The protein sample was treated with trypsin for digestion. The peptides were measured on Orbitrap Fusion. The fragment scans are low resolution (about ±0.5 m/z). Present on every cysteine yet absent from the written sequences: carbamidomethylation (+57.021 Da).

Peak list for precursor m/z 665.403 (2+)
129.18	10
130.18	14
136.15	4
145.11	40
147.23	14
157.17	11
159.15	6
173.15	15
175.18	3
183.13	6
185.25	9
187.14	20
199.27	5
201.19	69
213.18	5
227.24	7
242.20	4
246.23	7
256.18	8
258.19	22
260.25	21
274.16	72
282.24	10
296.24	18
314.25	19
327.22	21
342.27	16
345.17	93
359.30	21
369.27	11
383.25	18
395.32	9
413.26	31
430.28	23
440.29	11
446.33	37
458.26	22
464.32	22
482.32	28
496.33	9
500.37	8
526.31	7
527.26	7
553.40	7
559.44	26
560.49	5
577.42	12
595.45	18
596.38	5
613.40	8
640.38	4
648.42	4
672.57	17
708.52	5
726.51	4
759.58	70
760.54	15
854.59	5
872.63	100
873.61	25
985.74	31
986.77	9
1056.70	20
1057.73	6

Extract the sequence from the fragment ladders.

The neutral mass is 1328.791 Da for the 2+ precursor at m/z 665.403.

Take water plus a proton (19.018) as the start and read the y series from the C-terminus:
y1 147.23: +128.21 = K/Q
y2 260.25: +113.02 = L/I
y3 359.30: +99.05 = V
y4 446.33: +87.03 = S
y5 559.44: +113.11 = L/I
y6 672.57: +113.13 = L/I
y7 759.58: +87.01 = S
y8 872.63: +113.05 = L/I
y9 985.74: +113.11 = L/I
y10 1056.70: +70.96 = A
Subtract the last y ion from the whole peptide (MH+): 273.10 = a mass that would fit C(+57.02) + L/I, or S + W

Series: b; read from: N-terminus; start: a proton (1.007):
b2 145.11: +144.10 = a mass that would fit G + S
b3 274.16: +129.05 = E
b4 345.17: +71.01 = A
b5 458.26: +113.09 = L/I

What the steps support is [144.10 Da]EALLSLLSVL(K/Q); they leave the rest open. Leu and Ile weigh the same, so both are written L.

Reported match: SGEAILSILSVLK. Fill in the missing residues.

144.10 Da is SG, whose residues add up to 144.053.
Total: 1328.792 Da calculated, 1328.791 Da from the precursor.

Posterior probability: 99%
Fragment ions: y1-H2O 129.18, y1-NH3 130.18, b2 145.11, y1 147.23, y2-H2O 242.20, a3 246.23, b3-H2O 256.18, y2 260.25, b3 274.16, b4-H2O 327.22, y3-NH3 342.27, b4 345.17, y3 359.30, a5 430.28, b5-H2O 440.29, y4 446.33, b5 458.26, b6-H2O 553.40, y5 559.44, y5 13C 560.49, b7-H2O 640.38, y6 672.57, y7 759.58, y7 13C 760.54, y8-H2O 854.59, y8 872.63, y8 13C 873.61, y9 985.74, y9 13C 986.77, y10 1056.70, y10 13C 1057.73